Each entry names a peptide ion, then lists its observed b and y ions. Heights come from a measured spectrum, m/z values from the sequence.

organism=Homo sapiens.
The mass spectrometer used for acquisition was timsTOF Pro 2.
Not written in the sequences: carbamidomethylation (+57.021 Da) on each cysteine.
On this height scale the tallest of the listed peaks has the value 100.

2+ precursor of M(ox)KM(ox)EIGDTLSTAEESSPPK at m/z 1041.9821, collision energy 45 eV
276.14 (100.0) <b2>
341.22 (74.9) <y3>
428.25 (68.6) <y4>
644.32 (25.1) <y6>
665.30 (71.7) <b5>
773.37 (50.3) <y7>
837.35 (55.3) <b7>
945.45 (57.9) <y9>
1246.62 (17.0) <y12>

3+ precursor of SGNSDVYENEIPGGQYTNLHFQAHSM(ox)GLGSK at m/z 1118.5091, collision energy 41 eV
461.16 (47.5) <b5>
560.23 (86.6) <b6>
695.34 (20.3) <y7>
714.86 (94.5) <y13(2+)>
723.29 (38.3) <b7>
832.40 (35.5) <y8>
852.34 (51.2) <b8>
903.44 (69.6) <y9>
966.38 (72.8) <b9>
967.96 (57.1) <y17(2+)>
1031.49 (60.4) <y10>
1073.51 (91.7) <y20(2+)>
1095.42 (53.0) <b10>
1130.05 (30.9) <y21(2+)>
1194.57 (50.7) <y22(2+)>
1208.51 (100.0) <b11>
1251.60 (77.9) <y23(2+)>
1397.65 (74.7) <y25(2+)>
1560.69 (54.4) <b29(2+)>

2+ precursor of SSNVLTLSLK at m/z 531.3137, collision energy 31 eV
289.11 (100.0) <b3>
347.23 (44.9) <y3>
388.18 (60.4) <b4>
460.31 (62.7) <y4>
501.27 (60.4) <b5>
561.36 (73.4) <y5>
602.31 (15.6) <b6>
674.44 (64.3) <y6>
773.51 (37.6) <y7>
887.56 (66.9) <y8>
915.51 (33.5) <b9>
974.59 (33.8) <y9>

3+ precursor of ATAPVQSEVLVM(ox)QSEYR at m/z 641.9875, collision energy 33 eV
338.18 (58.7) <y2>
415.18 (63.6) <y6(2+)>
467.22 (100.0) <y3>
570.79 (29.2) <y9(2+)>
784.38 (40.5) <b8>
829.35 (30.0) <y6>
840.92 (57.5) <y14(2+)>
883.45 (53.9) <b9>
928.42 (37.6) <y7>

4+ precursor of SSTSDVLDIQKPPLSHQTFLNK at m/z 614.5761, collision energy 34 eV
261.16 (87.8) <y4(2+)>
478.18 (23.3) <b5>
521.31 (75.0) <y4>
587.80 (100.0) <b11(2+)>
592.82 (69.2) <y10(2+)>
622.36 (66.3) <y5>
636.33 (75.0) <b12(2+)>
641.35 (86.0) <y11(2+)>
705.40 (79.6) <y12(2+)>
741.40 (61.0) <b14(2+)>
750.41 (57.0) <y6>
769.43 (90.1) <y13(2+)>
805.36 (74.4) <b8>
825.97 (75.0) <y14(2+)>
883.48 (67.4) <y15(2+)>
887.47 (69.8) <y7>
940.03 (67.4) <y16(2+)>
974.51 (52.9) <y8>
1041.53 (47.7) <b19(2+)>
1281.69 (66.3) <y11>

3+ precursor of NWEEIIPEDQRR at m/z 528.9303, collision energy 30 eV
430.17 (58.1) <b3>
457.25 (76.8) <y7(2+)>
459.28 (70.2) <y3>
578.31 (70.7) <y9(2+)>
642.83 (100.0) <y10(2+)>
735.87 (75.2) <y11(2+)>
800.40 (42.4) <y6>

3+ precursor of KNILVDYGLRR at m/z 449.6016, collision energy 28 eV
332.70 (46.5) <y5(2+)>
390.21 (27.1) <y6(2+)>
439.75 (27.9) <y7(2+)>
496.29 (24.6) <y8(2+)>
501.33 (20.5) <y4>
552.83 (27.9) <y9(2+)>
609.85 (100.0) <y10(2+)>
664.39 (16.0) <y5>
683.41 (11.5) <b6>
878.48 (21.7) <y7>
991.57 (22.7) <y8>

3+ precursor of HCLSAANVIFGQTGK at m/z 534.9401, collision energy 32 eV
298.10 (31.3) <b2>
305.18 (17.7) <y3>
319.17 (24.6) <y6(2+)>
411.18 (19.7) <b3>
427.20 (13.7) <b8(2+)>
433.24 (11.1) <y4>
490.26 (88.9) <y5>
498.21 (24.3) <b4>
569.25 (19.1) <b5>
637.33 (100.0) <y6>
640.29 (24.3) <b6>
733.38 (15.7) <y14(2+)>
750.41 (22.6) <y7>
754.33 (93.0) <b7>
849.48 (23.4) <y8>
853.40 (29.6) <b8>
966.48 (17.1) <b9>

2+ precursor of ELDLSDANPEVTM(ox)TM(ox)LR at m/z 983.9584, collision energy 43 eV
435.24 (89.1) <y3>
558.28 (58.4) <b5>
673.30 (100.0) <b6>
858.38 (75.2) <b8>
1084.48 (96.0) <b10>
1109.53 (78.2) <y9>

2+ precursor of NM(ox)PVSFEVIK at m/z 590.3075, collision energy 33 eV
262.09 (40.0) <b2>
359.27 (22.2) <y3>
458.21 (32.5) <b4>
545.24 (23.6) <b5>
635.38 (23.3) <y5>
722.41 (40.0) <y6>
821.48 (14.4) <y7>
918.53 (100.0) <y8>
1033.50 (4.4) <b9>